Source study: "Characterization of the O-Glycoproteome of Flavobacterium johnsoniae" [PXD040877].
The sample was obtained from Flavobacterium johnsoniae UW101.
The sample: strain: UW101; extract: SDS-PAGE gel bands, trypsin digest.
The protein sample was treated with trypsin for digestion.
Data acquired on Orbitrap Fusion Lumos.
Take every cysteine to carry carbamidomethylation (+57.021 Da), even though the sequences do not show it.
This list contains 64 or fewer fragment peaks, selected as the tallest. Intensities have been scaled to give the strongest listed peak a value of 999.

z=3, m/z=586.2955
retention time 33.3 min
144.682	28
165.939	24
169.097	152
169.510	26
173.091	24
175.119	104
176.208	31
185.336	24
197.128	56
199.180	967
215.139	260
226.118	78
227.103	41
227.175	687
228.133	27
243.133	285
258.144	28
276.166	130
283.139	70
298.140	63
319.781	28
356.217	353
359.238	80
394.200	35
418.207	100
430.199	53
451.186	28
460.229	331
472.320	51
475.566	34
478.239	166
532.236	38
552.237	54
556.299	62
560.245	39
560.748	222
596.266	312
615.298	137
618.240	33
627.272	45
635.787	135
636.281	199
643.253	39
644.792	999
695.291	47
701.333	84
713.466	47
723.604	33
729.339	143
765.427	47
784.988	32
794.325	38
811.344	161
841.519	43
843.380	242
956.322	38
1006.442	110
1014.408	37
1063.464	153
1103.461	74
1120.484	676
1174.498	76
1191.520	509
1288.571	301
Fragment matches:
internal PA: 169.10
y1: 175.12
a2: 199.18
internal LE-CO: 215.14
internal PAG: 226.12
b2: 227.18
internal LE: 243.13
y2: 276.17
internal PAGG: 283.14
b3: 356.22
y3-H2O: 460.23
y3: 478.24
y8^2: 532.24
y9-NH3^2: 552.24
internal PAGGYN: 560.25
y9^2: 560.75
y10^2: 596.27
y4: 615.30
y11-H2O^2: 635.79
y11-NH3^2: 636.28
y11^2: 644.79
y12^2: 701.33
y5: 729.34
y6: 843.38
y7: 1006.44
y8: 1063.46
y9-NH3: 1103.46
y9: 1120.48
y10-NH3: 1174.50
y10: 1191.52
y11: 1288.57
Hits: {"ILELPAGGYNNHW(ox)TR": "90%"}
Mods: oxidation on W13
Chemical formula: C79H117N23O23
Calculated mass: 1755.8693 Da
Error: -2.6 ppm
Explained intensity: 84%
Bonds covered: 13 of 14
Protein match: Glucose/sorbosone dehydrogenase-like protein (Fjoh_0422, A5FMV9)
Location: 177-191
Measured neutral mass: 1755.865 Da